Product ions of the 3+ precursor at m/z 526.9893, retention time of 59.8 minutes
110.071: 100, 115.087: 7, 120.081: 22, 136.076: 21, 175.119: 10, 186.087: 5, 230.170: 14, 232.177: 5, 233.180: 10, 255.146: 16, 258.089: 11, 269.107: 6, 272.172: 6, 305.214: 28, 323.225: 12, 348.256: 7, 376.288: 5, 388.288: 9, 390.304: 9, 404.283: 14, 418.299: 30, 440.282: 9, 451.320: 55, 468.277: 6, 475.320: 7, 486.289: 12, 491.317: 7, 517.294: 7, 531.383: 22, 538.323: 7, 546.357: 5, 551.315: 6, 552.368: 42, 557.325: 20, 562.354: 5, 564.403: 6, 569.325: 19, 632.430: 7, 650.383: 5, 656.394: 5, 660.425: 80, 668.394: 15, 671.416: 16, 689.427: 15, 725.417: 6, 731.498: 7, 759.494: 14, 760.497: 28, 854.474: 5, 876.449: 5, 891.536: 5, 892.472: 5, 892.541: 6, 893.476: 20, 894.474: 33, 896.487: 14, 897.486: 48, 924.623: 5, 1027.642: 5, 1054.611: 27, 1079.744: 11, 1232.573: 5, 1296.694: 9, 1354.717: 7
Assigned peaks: {"y(1) +K[+304.2071]": 451.32, "y(2) +T": 552.37, "y(3) +H": 689.43, "b(1) +[+304.2071]-I": 418.30, "b(2) +L": 531.38, "b(3) +E": 660.43, "b(4) +V": 759.49, "y(3)-H2O": 671.42, "a(1)": 390.30, "a(3)": 632.43, "a(4)": 731.50, "immonium H": 110.07, "cleaved tag": 305.21}
Proposed peptide: [+304.2071]-ILEVMHTK[+304.2071]
How sure: 99%
Elemental formula: C59[13C]14H125N13[15N]4O18S
Mass error: +0.0 ppm
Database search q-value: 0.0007

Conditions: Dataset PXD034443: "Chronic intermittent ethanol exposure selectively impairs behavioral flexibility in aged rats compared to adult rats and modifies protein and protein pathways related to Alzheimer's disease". The sample derives from Rattus norvegicus. Sample conditions: material: hippocampus; time: aged (70 weeks old at start); tmt mix: ethanol gavage and water gavage rats; fraction: 15. Enzyme: trypsin. Tandem mass spectra were obtained on Q Exactive HF.